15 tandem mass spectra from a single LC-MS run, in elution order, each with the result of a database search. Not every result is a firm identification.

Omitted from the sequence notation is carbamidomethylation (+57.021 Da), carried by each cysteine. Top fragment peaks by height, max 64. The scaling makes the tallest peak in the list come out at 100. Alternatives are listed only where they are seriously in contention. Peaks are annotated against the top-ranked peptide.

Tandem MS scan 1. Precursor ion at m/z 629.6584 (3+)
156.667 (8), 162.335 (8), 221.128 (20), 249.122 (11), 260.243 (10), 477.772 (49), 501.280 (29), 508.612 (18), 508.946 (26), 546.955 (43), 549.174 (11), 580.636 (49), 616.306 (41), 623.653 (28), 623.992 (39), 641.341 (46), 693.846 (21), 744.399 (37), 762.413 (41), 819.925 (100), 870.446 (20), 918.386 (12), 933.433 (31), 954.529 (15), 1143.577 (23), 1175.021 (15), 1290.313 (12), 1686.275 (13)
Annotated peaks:
y5+: 501.280
y6+ +D: 616.306
y7+ +K: 744.399
y9+ +PL: 954.529
y9++: 477.772
y12++ +PTE: 641.341
y15++ +GGK: 762.413
y15+++: 508.612
y16++ +D: 819.925
y16+++: 546.955
y17++ +T: 870.446
y17+++: 580.636
b2+ +FT: 249.122
b9+: 933.433
b11+ +PL: 1143.577
b13++ +KD: 693.846
a2+: 221.128
precursor-H2O+++: 623.653
precursor-NH3+++: 623.992
y15+++ 13C: 508.946
Proposed sequence: FTDGGKPTEPLKDTGPAR
Reliability: probable

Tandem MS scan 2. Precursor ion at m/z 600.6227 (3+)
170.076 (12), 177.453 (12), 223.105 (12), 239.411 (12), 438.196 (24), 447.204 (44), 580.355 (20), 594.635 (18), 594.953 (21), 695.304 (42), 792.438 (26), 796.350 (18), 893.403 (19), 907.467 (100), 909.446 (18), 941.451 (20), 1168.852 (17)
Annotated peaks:
y6+: 695.304
y7+ +T: 796.350
y8+ +P: 893.403
y8++: 447.204
b5+: 580.355
b7+ +PD: 792.438
b8+ +D: 907.467
y8-H2O++: 438.196
precursor-NH3+++: 594.953
Proposed sequence: LVRPNPDDPTGNAM(ox)MR
Reliability: possible
Could also be: LVRPNPDDPTGNAMM(ox)R, possible

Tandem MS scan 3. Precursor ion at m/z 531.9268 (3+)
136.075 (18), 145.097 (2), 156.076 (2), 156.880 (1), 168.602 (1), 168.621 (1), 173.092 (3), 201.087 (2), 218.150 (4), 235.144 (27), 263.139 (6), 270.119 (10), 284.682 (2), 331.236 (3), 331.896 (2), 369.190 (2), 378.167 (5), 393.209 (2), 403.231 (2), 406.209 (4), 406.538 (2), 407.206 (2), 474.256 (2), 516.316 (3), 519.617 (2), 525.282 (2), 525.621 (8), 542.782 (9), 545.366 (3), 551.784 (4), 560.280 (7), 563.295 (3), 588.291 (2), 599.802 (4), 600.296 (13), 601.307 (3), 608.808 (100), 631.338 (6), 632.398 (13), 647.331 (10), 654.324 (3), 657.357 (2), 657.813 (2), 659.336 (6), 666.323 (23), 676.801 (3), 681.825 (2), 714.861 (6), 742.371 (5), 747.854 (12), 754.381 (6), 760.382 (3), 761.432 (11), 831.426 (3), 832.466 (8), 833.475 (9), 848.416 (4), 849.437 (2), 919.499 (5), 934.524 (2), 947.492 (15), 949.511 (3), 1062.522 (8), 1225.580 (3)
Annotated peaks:
y2+ +HN: 270.119
y3+ +V: 369.190
y6+ +GEV: 654.324
y10++: 560.280
y11++ +P: 608.808
y11+++: 406.209
y12++ +D: 666.323
y13++ +Y: 747.854
b2+ +VY: 263.139
b3+ +D: 378.167
b11+: 1225.580
y11-H2O++: 599.802
y11-NH3++: 600.296
y12-NH3++: 657.813
a2+: 235.144
internal-PPRPD: 563.295
imm Y: 136.075
Proposed sequence: VYDPPRPDGEVVHN
Reliability: confident

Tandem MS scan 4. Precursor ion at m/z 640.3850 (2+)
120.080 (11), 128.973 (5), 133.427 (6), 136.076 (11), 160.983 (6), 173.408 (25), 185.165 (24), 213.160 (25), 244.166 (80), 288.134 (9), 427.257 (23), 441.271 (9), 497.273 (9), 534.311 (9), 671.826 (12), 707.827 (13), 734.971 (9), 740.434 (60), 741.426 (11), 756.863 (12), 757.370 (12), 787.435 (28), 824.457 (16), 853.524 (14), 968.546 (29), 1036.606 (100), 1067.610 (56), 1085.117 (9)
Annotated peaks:
y2+ +PK: 244.166
y7+: 740.434
y8+ +L: 853.524
y9+ +D: 968.546
y10+ +V: 1067.610
y10++: 534.311
b2+ +IV: 213.160
b4+ +VD: 427.257
b10+: 1036.606
a2+: 185.165
internal-PGVKD: 497.273
Proposed sequence: IVVDLPGVKDPK
Reliability: probable

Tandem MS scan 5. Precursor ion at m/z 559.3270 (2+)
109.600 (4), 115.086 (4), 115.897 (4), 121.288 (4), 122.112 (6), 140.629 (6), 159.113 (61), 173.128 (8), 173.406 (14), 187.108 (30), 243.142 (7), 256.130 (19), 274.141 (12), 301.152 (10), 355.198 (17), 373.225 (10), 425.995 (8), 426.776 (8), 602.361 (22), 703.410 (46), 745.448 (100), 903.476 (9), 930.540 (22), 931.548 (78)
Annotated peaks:
y7+: 745.448
y7++: 373.225
y9+ +SV: 931.548
b2+ +SV: 187.108
b3+ +S: 274.141
b3-H2O+: 256.130
b4-H2O+: 355.198
a2+: 159.113
Proposed sequence: SVSVPLTLSSK
Reliability: likely

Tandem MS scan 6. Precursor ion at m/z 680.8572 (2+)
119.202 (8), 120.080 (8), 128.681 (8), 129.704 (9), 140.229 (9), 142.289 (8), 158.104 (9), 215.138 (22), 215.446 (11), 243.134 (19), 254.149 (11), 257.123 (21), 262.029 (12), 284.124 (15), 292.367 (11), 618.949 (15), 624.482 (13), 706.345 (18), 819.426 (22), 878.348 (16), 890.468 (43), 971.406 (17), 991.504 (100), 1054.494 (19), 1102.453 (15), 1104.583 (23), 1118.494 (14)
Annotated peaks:
y6+: 706.345
y7+ +L: 819.426
y8+ +A: 890.468
y9+ +T: 991.504
y10+ +I: 1104.583
b4+: 257.123
internal-IT: 215.138
Proposed sequence: AGGAITALDTVESR
Reliability: probable

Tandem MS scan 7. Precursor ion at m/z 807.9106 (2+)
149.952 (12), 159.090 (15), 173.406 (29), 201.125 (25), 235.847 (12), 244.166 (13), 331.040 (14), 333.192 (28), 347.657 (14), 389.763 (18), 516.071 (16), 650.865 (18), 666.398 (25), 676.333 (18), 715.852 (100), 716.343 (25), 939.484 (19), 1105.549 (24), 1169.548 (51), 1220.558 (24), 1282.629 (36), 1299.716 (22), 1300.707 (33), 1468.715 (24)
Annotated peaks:
y2+ +WK: 333.192
y5+ +DDI: 676.333
b6+: 666.398
b9+ +SAN(deam): 939.484
b11+ +DD: 1169.548
b12+ +I: 1282.629
b13+ +W: 1468.715
imm W: 159.090
Proposed sequence: RIAPLDSAN(deam)DDIWK
Reliability: probable

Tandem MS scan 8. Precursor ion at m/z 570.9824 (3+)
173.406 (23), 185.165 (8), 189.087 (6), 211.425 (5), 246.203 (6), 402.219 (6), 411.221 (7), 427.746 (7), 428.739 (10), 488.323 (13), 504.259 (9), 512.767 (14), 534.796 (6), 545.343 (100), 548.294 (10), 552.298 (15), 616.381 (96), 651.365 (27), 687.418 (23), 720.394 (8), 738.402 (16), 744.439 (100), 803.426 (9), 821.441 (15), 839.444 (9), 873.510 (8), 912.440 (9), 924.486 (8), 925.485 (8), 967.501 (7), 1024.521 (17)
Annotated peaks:
y4+: 488.323
y5+ +G: 545.343
y6+ +A: 616.381
y7+ +A: 687.418
y8+ +G: 744.439
b5+: 552.298
b6+ +V: 651.365
b7+ +S: 738.402
b8+ +T: 839.444
b9+ +Q: 967.501
b10+ +G: 1024.521
b10++: 512.767
b11++ +A: 548.294
y9-H2O++: 427.746
b7-H2O+: 720.394
b8-H2O+: 821.441
b8-H2O++: 411.221
b10-NH3++: 504.259
a2+: 185.165
internal-ST: 189.087
Proposed sequence: LVAHMVSTQGAAGSIIR
Reliability: confident

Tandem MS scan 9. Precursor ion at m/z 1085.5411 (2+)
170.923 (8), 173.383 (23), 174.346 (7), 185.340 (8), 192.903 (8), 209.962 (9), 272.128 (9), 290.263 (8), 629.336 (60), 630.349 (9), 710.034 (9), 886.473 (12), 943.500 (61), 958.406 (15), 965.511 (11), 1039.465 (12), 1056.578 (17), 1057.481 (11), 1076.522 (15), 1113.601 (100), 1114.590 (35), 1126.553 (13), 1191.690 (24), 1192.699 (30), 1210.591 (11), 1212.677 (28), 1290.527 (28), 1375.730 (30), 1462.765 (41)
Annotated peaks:
y6+: 629.336
y9+ +GSI: 886.473
y10+ +G: 943.500
y11+ +I: 1056.578
y12+ +G: 1113.601
y13+ +V: 1212.677
y14+ +Y: 1375.730
y15+ +S: 1462.765
b8+: 958.406
b9+ +V: 1057.481
b9-H2O+: 1039.465
Proposed sequence: TESYNLSYVGIGGSIPASAQR
Reliability: probable

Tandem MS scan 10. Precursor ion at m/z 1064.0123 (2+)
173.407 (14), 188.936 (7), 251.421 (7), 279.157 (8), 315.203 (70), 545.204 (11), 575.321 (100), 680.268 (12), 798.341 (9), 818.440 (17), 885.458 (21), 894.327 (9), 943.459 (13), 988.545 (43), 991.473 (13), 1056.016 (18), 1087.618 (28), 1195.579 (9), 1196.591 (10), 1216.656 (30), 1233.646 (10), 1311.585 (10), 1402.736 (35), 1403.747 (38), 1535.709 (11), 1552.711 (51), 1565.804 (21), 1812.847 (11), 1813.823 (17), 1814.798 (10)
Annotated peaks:
y3+ +PAK: 315.203
y5+ +PY: 575.321
y7+ +KD: 818.440
y9+ +GI: 988.545
y10+ +V: 1087.618
y11+ +E: 1216.656
y12+ +W: 1402.736
y13+ +Y: 1565.804
y15++ +GF: 885.458
b14+: 1552.711
b16+ +PY: 1812.847
y17-NH3++: 991.473
b6-NH3+: 545.204
b8-NH3+: 894.327
b14-NH3+: 1535.709
y12+ 13C: 1403.747
Proposed sequence: AGNN(deam)GFYWEVGIKDPYPAK
Reliability: likely
Could also be: AGN(deam)NGFYWEVGIKDPYPAK, unlikely

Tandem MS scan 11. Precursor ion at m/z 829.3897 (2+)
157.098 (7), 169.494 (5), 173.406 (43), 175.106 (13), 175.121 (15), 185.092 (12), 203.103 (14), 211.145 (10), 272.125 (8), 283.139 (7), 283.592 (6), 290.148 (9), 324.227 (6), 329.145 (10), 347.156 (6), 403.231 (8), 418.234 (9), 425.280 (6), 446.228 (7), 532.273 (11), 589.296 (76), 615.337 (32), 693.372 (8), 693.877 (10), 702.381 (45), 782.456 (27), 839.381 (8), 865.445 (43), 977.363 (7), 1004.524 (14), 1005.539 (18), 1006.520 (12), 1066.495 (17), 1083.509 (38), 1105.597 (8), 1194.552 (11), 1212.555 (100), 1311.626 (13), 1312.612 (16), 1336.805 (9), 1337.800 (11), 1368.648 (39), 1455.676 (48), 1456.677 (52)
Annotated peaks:
y1+ +R: 175.121
y2+ +D: 290.148
y3+ +I: 403.231
y4+ +E: 532.273
y5+ +G: 589.296
y6+ +L: 702.381
y7+ +Y: 865.445
y8+ +W(diox): 1083.509
y9+ +E: 1212.555
y10+ +V: 1311.626
y12+ +SG: 1455.676
b2+ +TT: 203.103
b4+ +SG: 347.156
b5+ +V: 446.228
b12+: 1368.648
y8-NH3+: 1066.495
y9-H2O+: 1194.552
b2-H2O+: 185.092
b3-H2O+: 272.125
b4-H2O+: 329.145
a2+: 175.106
a5+: 418.234
internal-GV: 157.098
y12+ 13C: 1456.677
Proposed sequence: TTSGVEW(diox)YLGEIDR
Reliability: probable

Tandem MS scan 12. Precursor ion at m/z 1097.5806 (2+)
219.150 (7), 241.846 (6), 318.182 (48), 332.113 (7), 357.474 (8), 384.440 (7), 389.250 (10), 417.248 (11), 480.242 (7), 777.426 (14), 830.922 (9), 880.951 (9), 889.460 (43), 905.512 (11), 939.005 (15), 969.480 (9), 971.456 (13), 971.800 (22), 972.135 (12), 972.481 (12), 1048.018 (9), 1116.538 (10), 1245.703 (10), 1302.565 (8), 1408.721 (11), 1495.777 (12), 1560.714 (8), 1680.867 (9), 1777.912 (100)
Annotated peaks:
y4+: 480.242
y7+ +PSL: 777.426
y8+ +K: 905.512
y12+: 1245.703
y13+ +Y: 1408.721
y14+ +S: 1495.777
y16+ +NA: 1680.867
y17+ +P: 1777.912
y17++: 889.460
y18++ +V: 939.005
b3+ +AVF: 318.182
b4+ +V: 417.248
y17-NH3++: 880.951
Proposed sequence: AVFVPNASYSGPVKPSLSQFV
Reliability: probable

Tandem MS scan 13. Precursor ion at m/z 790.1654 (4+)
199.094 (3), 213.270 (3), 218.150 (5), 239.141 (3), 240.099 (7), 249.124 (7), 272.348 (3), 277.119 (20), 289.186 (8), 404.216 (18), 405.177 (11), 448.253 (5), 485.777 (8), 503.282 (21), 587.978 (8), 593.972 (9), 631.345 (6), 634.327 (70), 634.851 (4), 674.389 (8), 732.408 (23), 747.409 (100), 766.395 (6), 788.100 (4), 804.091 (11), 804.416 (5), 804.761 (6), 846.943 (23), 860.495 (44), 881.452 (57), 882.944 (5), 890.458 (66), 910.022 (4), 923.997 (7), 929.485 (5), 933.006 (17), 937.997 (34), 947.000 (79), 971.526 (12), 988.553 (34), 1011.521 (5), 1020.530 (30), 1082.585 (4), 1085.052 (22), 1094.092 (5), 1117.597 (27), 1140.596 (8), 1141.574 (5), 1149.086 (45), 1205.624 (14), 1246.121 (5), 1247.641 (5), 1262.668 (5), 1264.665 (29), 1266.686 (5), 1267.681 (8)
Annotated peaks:
y2+ +AK: 218.150
y3+ +A: 289.186
y4+ +D: 404.216
y5+ +V: 503.282
y6+ +M: 634.327
y7+ +I: 747.409
y8+ +L: 860.495
y9+ +Q: 988.553
y10+ +E: 1117.597
y11+ +F: 1264.665
b6+: 674.389
b12+: 1267.681
b14++ +PV: 732.408
b16++ +ND: 846.943
b17++ +S: 890.458
b17+++: 593.972
b18++ +I: 947.000
b19++ +F: 1020.530
b20++ +E: 1085.052
b21++ +Q: 1149.086
b21+++: 766.395
b22++ +L: 1205.624
b22+++: 804.091
y9-NH3+: 971.526
y9-H2O++: 485.777
y11-NH3+: 1247.641
b17-H2O++: 881.452
b18-H2O++: 937.997
b19-H2O++: 1011.521
internal-FE-CO: 249.124
internal-FE: 277.119
internal-FEQ: 405.177
Proposed sequence: GKDIFLLQSHAGPVNDSIFEQLIMVDAAK with an M+1 precursor
Reliability: confident

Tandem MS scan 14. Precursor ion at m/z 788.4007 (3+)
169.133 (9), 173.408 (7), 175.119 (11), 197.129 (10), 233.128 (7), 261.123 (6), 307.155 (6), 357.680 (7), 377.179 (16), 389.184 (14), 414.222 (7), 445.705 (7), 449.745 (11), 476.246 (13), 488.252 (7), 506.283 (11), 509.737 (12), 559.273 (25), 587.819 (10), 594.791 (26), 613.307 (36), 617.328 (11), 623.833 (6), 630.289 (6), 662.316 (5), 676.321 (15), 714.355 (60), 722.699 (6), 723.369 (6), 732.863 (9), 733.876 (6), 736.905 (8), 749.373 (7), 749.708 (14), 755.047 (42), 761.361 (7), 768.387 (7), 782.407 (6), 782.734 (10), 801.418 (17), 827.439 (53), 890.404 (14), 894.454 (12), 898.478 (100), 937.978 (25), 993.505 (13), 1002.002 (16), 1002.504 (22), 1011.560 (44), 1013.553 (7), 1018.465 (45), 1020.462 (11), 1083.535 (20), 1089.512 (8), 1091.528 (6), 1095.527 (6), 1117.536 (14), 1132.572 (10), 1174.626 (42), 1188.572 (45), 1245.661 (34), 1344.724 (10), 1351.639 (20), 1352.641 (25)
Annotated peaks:
y1+ +R: 175.119
y3+ +SD: 377.179
y4+ +V: 476.246
y5+ +H: 613.307
y5++: 307.155
y6+ +T: 714.355
y6++: 357.680
y7+ +I: 827.439
y7++: 414.222
y8+ +A: 898.478
y8++: 449.745
y9+ +I: 1011.560
y9++: 506.283
y10+ +Y: 1174.626
y10++: 587.819
y11+ +A: 1245.661
y12+ +V: 1344.724
y13++ +Q: 736.905
y14++ +E: 801.418
y15++ +W: 894.454
y16++ +S: 937.978
y17++ +Q: 1002.002
y18++ +Y: 1083.535
y18+++: 722.699
b2+ +PV: 197.129
b4+ +YQ: 488.252
b6+ +SW: 761.361
b7+ +E: 890.404
b8+ +Q: 1018.465
b9+ +V: 1117.536
b10+ +A: 1188.572
b11+ +Y: 1351.639
b17++: 993.505
a2+: 169.133
y17++ 13C: 1002.504
b11+ 13C: 1352.641
Proposed sequence: PVYQSWEQVAYIAITHVSDR with an M+1 precursor
Reliability: possible
Could also be: VPYQSWEQVAYIAITHVSDR with an M+1 precursor, unlikely

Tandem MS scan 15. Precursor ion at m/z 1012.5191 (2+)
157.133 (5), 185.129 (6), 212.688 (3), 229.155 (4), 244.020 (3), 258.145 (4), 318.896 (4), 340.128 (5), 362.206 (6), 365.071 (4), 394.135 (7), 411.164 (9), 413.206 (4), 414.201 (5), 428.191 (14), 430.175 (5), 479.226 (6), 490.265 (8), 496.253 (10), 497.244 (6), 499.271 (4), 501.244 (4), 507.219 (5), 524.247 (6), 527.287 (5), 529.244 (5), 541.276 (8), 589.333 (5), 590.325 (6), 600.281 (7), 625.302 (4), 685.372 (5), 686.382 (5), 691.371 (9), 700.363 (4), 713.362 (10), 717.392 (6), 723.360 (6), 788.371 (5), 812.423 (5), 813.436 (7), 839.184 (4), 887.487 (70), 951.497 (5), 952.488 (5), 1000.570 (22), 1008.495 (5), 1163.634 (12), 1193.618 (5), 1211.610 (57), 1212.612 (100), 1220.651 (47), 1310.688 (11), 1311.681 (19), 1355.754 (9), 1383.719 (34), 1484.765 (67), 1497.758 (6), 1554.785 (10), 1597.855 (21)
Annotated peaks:
y5+: 490.265
y6+ +V: 589.333
y7+ +Q: 717.392
y9+ +AY: 951.497
y11+ +PY: 1211.610
y12+ +V: 1310.688
b2+ +AI: 185.129
b6+: 527.287
b7+ +W: 713.362
b8+ +V: 812.423
y7-NH3+: 700.363
y11-H2O+: 1193.618
a2+: 157.133
a7+: 685.372
y11+ 13C: 1212.612
y12+ 13C: 1311.681
Proposed sequence: AIVDAGWVPYAYQVGQTGK with an M+1 precursor
Reliability: probable

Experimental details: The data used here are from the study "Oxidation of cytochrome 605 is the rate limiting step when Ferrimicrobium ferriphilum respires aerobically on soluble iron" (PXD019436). The sample originates from Ferrimicrobium acidiphilum DSM 19497. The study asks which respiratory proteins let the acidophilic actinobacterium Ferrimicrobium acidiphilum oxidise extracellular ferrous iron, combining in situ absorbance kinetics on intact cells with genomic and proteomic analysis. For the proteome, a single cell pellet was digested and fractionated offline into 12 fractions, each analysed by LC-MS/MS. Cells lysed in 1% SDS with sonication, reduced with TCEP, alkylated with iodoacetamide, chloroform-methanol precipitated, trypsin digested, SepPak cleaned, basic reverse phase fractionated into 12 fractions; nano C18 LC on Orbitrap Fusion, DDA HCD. Sample details: strain: DSM 19497; material: cells. Enzyme: trypsin. MS/MS on Orbitrap Fusion, fragmentation by HCD.